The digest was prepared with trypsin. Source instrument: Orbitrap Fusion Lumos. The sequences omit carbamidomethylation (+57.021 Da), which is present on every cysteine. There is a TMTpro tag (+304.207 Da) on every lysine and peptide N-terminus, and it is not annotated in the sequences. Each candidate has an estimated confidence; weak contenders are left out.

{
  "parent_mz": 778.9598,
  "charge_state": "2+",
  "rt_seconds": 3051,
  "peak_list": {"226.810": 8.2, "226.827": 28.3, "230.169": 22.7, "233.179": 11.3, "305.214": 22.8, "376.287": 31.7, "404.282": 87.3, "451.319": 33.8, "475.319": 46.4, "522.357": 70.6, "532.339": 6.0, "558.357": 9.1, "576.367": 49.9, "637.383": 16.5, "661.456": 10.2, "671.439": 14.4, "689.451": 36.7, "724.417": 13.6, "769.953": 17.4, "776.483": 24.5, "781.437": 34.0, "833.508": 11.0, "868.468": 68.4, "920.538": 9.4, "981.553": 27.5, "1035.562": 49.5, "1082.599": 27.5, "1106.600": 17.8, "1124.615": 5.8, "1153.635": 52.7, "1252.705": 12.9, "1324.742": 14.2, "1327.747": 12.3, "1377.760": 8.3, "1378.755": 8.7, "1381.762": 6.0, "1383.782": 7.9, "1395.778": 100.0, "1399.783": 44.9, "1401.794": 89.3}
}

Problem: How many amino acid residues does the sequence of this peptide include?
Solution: The peptide has 10 residues.

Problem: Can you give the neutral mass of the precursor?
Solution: (m/z − 1.00728) × 2 = 1555.905 Da.

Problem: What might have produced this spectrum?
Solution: {"VATISGSDAK": 0.99}

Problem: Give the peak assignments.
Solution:
| m/z | ion |
|---|---|
| 451.319 | y1 |
| 522.357 | y2 |
| 637.383 | y3 |
| 724.417 | y4 |
| 781.437 | y5 |
| 868.468 | y6 |
| 981.553 | y7 |
| 1082.599 | y8 |
| 1153.635 | y9 |
| 404.282 | b1 |
| 475.319 | b2 |
| 576.367 | b3 |
| 689.451 | b4 |
| 776.483 | b5 |
| 833.508 | b6 |
| 920.538 | b7 |
| 1035.562 | b8 |
| 1106.600 | b9 |
| 558.357 | b3-H2O |
| 671.439 | b4-H2O |
| 376.287 | a1 |
| 661.456 | a4 |
| 769.953 | precursor-H2O++ |
| 305.214 | intact tag |

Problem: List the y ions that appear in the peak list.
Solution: y1, y2, y3, y4, y5, y6, y7, y8 and y9.